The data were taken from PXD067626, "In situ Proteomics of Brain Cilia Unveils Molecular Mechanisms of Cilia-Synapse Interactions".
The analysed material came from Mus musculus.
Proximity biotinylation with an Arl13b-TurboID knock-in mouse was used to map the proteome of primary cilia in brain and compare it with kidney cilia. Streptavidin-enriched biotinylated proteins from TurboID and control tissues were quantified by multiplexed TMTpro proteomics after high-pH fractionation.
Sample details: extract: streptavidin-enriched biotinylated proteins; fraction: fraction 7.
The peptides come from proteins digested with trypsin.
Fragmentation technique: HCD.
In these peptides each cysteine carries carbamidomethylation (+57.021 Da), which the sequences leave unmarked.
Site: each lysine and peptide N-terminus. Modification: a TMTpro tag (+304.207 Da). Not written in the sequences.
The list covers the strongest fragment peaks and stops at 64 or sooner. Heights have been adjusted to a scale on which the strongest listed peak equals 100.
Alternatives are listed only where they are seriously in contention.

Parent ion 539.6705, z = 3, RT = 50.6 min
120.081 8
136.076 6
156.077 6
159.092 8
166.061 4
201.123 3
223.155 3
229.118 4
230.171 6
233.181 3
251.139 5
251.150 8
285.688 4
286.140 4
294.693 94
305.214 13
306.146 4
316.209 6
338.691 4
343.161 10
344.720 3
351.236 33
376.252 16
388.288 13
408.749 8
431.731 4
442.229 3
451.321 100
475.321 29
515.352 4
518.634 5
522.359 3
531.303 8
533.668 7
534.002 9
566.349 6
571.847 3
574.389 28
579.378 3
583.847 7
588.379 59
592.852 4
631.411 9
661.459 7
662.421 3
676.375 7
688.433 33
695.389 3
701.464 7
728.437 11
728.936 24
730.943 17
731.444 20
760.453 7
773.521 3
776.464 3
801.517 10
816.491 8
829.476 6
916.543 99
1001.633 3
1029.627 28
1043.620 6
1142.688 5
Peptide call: AVVGGLDIHK (prob. 0.99)
Modifications: only the fixed ones; Calculated monoisotopic mass: 1615.9907 Da; Error: -0.6 ppm; Bonds covered: 9 of 9; Precursor neutral mass: 1615.990 Da; Specificity: one end was not made by the enzyme; Order not shown by the fragments: none
Interpreted peaks:
m/z 451.321: y1
m/z 916.543: b7
m/z 294.693: y2^2
m/z 588.379: y2
m/z 351.236: y3^2
m/z 688.433: b5
m/z 475.321: b2
m/z 1029.627: b8
m/z 574.389: b3
m/z 376.252: b1
m/z 305.214: whole tag
m/z 343.161: internal GGLD
m/z 801.517: b6
m/z 631.411: b4
m/z 534.002: precursor-18^3 iso1
m/z 408.749: y4^2
m/z 816.491: y4
m/z 251.150: internal IH
m/z 701.464: y3
m/z 583.847: b9^2
m/z 533.668: precursor-18^3
m/z 1043.620: y7
m/z 1142.688: y8
m/z 286.140: internal GLD
m/z 229.118: internal LD
m/z 571.847: y8^2
m/z 773.521: a6
m/z 201.123: internal LD-28
m/z 1001.633: a8
m/z 223.155: internal IH-28